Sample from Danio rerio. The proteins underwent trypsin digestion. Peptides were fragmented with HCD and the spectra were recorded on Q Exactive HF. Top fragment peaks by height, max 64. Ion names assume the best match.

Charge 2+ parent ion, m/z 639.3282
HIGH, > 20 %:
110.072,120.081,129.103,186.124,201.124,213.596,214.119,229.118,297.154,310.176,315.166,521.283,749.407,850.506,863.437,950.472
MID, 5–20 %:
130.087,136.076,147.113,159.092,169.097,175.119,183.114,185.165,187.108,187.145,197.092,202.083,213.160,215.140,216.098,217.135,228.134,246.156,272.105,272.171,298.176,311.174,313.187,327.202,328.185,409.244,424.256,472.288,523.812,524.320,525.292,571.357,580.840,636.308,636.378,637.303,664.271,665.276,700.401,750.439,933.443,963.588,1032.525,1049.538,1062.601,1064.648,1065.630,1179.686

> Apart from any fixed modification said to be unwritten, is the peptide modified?
Nope.

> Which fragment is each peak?
175.119 → y_1 +R
246.156 → y_2 +A
521.283 → y_4 +FQ
636.308 → y_5 +D
863.437 → y_7 +NL
950.472 → y_8 +S
1049.538 → y_9 +V
229.118 → b_2 +DL
328.185 → b_3 +V
933.443 → y_8-NH3
310.176 → b_3-H2O
201.124 → a_2
169.097 → VS-H2O internal
185.165 → LV-CO internal
187.108 → VS internal
202.083 → SN internal
213.160 → LV internal
228.134 → NL internal
297.154 → SNL-H2O internal
315.166 → SNL internal
120.081 → immonium F

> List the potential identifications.
DLVSNLDFQAR, probability 0.99